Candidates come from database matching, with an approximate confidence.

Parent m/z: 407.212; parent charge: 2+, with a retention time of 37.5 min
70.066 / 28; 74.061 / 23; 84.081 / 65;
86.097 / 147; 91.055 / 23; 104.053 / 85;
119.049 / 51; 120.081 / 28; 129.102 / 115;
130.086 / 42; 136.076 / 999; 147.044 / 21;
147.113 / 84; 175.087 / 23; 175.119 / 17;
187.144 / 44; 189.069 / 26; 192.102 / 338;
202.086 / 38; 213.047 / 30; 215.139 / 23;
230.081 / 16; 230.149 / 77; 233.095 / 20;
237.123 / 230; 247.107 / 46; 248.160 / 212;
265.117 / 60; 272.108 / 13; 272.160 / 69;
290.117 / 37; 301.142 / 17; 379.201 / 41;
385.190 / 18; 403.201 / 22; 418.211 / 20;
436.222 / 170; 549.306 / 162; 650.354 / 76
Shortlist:
#1 YTLGMTK 0.99
Molecular formula: C36H60N8O11S
Theoretical neutral mass: 812.4102 Da
Explained intensity: 82%
Cleavages seen: 6 of 6
Source protein: Peptidase metallopeptidase domain-containing protein (DPMN_064345, A0A9D4CDF6)
Position in protein: 120-126
Taxon: Dreissena polymorpha
Measured neutral mass: 812.409 Da
Residues whose order the peaks leave open: none
Interpreted peaks: immonium T at 74.061 | immonium K-NH3 at 84.081 | immonium L/I at 86.097 | immonium M at 104.053 | y1-H2O at 129.102 | y1-NH3 at 130.086 | immonium Y at 136.076 | y1 at 147.113 | internal TL-CO at 187.144 | internal GM at 189.069 | internal TL at 215.139 | y2-H2O at 230.149 | internal MT at 233.095 | a2 at 237.123 | b2-H2O at 247.107 | y2 at 248.160 | b2 at 265.117 | internal GMT-H2O at 272.108 | internal TLG at 272.160 | internal GMT at 290.117 | y3 at 379.201 | internal TLGM at 403.201 | y4-H2O at 418.211 | y4 at 436.222 | y5 at 549.306 | y6 at 650.354

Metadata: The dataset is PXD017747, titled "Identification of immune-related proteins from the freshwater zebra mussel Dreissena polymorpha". Organism(s): Dreissena polymorpha. Cleaved with trypsin. The measurements were made on Q Exactive HF.